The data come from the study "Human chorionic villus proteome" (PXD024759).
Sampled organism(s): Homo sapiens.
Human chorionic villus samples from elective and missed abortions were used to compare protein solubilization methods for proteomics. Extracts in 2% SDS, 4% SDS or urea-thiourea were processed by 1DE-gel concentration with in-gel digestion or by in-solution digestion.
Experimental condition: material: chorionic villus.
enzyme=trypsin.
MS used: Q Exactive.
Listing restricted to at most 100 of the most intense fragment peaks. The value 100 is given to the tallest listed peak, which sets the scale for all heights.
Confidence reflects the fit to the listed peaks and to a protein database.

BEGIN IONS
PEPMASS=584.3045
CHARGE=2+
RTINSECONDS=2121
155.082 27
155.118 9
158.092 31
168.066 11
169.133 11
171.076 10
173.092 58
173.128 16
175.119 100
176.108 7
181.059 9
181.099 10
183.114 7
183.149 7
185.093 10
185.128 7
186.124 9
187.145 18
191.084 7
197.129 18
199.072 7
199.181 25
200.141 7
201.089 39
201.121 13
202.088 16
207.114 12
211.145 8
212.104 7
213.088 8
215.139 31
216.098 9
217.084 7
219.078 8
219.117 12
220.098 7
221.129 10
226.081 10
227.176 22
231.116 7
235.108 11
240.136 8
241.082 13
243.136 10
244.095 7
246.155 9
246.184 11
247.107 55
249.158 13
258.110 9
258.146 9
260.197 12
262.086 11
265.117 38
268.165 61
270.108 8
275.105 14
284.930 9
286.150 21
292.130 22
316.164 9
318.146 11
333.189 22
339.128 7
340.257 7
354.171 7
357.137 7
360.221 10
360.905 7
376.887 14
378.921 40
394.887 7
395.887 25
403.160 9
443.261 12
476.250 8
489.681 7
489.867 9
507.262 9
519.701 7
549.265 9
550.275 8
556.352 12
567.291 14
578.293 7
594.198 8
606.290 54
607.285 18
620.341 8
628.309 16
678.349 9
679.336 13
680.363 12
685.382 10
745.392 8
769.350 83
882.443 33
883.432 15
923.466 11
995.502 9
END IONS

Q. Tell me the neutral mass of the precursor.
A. First m/z − 1.00728, then × 2: 1166.594 Da.

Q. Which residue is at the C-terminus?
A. R = arginine.

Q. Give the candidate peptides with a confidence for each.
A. ATILYGSETGR - almost certain, 99%

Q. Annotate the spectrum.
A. 175.119 y1, 333.189 y3, 549.265 y5, 606.290 y6, 769.350 y7, 882.443 y8, 995.502 y9, 173.092 b2, 158.092 y1-NH3, 316.164 y3-NH3, 155.082 b2-H2O, 268.165 b3-H2O

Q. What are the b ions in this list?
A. b2.